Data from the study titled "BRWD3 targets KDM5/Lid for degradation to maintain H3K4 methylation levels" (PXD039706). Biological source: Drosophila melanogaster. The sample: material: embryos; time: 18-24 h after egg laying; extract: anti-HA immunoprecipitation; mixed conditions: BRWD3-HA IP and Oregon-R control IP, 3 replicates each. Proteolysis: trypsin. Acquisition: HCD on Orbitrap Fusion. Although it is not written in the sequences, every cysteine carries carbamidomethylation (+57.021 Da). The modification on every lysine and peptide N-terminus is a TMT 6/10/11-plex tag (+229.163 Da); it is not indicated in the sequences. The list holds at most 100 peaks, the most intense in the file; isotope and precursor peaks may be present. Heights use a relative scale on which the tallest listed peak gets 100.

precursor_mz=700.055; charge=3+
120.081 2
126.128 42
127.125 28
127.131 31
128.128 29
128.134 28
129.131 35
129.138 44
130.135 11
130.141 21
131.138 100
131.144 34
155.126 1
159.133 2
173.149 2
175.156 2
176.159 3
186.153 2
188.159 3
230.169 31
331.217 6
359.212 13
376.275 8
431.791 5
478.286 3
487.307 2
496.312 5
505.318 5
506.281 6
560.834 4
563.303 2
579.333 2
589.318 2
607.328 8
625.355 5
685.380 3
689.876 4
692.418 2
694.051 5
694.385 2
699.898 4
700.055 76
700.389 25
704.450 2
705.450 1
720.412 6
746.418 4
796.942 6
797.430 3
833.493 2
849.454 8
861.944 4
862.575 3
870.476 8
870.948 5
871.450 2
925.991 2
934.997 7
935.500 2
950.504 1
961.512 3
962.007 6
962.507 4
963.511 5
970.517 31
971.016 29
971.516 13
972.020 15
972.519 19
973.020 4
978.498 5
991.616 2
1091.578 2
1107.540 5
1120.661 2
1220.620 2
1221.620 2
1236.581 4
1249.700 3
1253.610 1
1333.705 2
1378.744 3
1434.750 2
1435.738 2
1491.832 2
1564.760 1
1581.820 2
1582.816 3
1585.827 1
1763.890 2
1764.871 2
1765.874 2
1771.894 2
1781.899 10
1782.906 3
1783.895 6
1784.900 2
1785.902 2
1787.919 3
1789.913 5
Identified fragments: 376.275 y1 +K; 505.318 y2 +E; 862.575 y3 +K; 431.791 y3^2+; 991.616 y4 +E; 496.312 y4^2+; 1120.661 y5 +E; 560.834 y5^2+; 1249.700 y6 +E; 625.355 y6^2+; 1378.744 y7 +E; 689.876 y7^2+; 1491.832 y8 +L; 746.418 y8^2+; 796.942 y9^2+ +T; 870.476 y10^2+ +F; 359.212 b1 +E; 506.281 b2 +F; 607.328 b3 +T; 720.412 b4 +L; 849.454 b5 +E; 978.498 b6 +E; 1107.540 b7 +E; 1236.581 b8 +E; 797.430 b9^2+ +K; 861.944 b10^2+ +E; 487.307 y2-H2O; 589.318 b3-H2O; 331.217 a1; 478.286 a2; 579.333 a3; 692.418 a4; 950.504 a6; 694.051 parent-H2O^3+; 700.055 parent^3+; 120.081 imm F; 230.169 intact tag; 126.128 tag reporter; 127.125 tag reporter; 127.131 tag reporter; 128.128 tag reporter; 128.134 tag reporter; 129.131 tag reporter; 129.138 tag reporter; 130.135 tag reporter; 130.141 tag reporter; 131.138 tag reporter; 131.144 tag reporter; 694.385 parent-H2O^3+ M+1; 700.389 parent^3+ M+1
Proposed sequence: EFTLEEEEKEK
ID confidence: near certain
Chemical formula: C85[13C]12H155N16[15N]3O31 | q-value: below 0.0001 | Neutral mass: 2097.143 Da